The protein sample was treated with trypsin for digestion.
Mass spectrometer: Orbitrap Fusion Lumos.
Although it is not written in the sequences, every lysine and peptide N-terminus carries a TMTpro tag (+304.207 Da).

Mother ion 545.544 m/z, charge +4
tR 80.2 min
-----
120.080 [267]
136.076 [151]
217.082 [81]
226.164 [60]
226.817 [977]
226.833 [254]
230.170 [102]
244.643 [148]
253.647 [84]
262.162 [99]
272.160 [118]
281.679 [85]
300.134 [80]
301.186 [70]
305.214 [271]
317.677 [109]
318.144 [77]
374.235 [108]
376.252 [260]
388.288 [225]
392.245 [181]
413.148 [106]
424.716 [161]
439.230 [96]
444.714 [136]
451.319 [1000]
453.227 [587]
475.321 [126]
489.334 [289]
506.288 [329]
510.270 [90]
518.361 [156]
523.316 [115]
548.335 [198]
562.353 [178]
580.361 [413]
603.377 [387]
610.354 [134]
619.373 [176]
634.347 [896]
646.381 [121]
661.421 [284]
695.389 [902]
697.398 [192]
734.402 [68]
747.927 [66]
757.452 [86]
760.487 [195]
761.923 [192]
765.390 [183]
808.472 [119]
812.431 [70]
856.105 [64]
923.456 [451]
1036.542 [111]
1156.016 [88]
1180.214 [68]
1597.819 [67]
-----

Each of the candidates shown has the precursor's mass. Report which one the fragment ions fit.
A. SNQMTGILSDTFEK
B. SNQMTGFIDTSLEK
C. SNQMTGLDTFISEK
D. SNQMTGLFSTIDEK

Option: D; peptide: SNQMTGLFSTIDEK.

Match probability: 0.99
Assignments: 451.32 (y1); 226.16 (y1^2); 580.36 (y2); 695.39 (y3); 808.47 (y4); 392.25 (b1); 506.29 (b2); 634.35 (b3); 765.39 (b4); 923.46 (b6); 1036.54 (b7); 562.35 (y2-H2O); 281.68 (y2-H2O^2); 272.16 (internal TGL); 120.08 (imm F); 305.21 (intact tag)